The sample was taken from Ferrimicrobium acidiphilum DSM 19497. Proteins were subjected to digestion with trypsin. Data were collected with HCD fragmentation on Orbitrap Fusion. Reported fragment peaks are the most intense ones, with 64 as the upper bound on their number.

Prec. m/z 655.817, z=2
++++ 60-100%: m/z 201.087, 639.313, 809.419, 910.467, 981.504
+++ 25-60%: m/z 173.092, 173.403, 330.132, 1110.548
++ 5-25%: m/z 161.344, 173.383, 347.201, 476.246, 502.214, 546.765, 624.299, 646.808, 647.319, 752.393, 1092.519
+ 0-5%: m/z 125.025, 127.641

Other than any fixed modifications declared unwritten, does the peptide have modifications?
None.

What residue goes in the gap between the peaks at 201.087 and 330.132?
The spacing of 129.045 matches glutamate (E), whose residue mass is 129.043.

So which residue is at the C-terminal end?
That is arginine (R).

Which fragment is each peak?
y3 +TAR (347.20), y4 +E (476.25), y5 +Y (639.31), y6 +I (752.39), y7 +G (809.42), y8 +T (910.47), y9 +A (981.50), y10 +E (1110.55), b2 +AE (201.09), b3 +E (330.13), b5 +AT (502.21), y10-H2O (1092.52), y10-H2O 2+ (546.77), a2 (173.09), precursor-H2O 2+ (646.81)

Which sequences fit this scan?
AEEATGIYETAR - 99%